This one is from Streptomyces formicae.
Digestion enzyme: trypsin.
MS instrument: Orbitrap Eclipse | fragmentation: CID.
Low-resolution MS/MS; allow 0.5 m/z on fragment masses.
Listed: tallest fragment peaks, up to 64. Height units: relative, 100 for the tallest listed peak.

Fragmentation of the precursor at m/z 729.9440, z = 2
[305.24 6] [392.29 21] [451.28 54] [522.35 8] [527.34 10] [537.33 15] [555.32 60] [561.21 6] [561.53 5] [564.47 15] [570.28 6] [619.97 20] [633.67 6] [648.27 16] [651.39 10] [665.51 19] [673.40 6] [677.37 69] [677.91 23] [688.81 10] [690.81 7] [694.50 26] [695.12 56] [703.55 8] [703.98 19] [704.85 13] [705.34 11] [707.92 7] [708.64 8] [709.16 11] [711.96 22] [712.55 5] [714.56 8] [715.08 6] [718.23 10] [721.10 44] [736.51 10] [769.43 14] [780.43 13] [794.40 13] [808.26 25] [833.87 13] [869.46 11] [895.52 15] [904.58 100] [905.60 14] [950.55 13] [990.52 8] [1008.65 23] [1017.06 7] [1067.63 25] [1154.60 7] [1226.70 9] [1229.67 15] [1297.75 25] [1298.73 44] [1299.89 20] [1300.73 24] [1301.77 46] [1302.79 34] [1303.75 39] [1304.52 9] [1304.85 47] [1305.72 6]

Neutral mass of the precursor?
The m/z less the proton mass (1.00728), all multiplied by 2, is 1457.873 Da.

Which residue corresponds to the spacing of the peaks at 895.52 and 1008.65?
A difference of 113.13 is observed; it matches leucine or isoleucine (L/I), residue mass 113.08.

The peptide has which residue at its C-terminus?
K, lysine.

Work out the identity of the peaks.
451.28 [y1 +K[TMTpro]], 564.47 [y2 +L], 665.51 [y3 +T], 736.51 [y4 +A], 904.58 [y6 +PA], 1067.63 [y7 +Y], 392.29 [b1 +[TMTpro]-S], 555.32 [b2 +Y], 794.40 [b5 +PAA], 895.52 [b6 +T], 1008.65 [b7 +L], 537.33 [b2-H2O], 705.34 [b4-H2O], 990.52 [b7-H2O], 527.34 [a2], 721.10 [precursor-H2O 2+], 905.60 [y6 iso1]

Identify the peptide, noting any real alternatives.
[TMTpro]-SYPAATLK[TMTpro] [confident, 99%]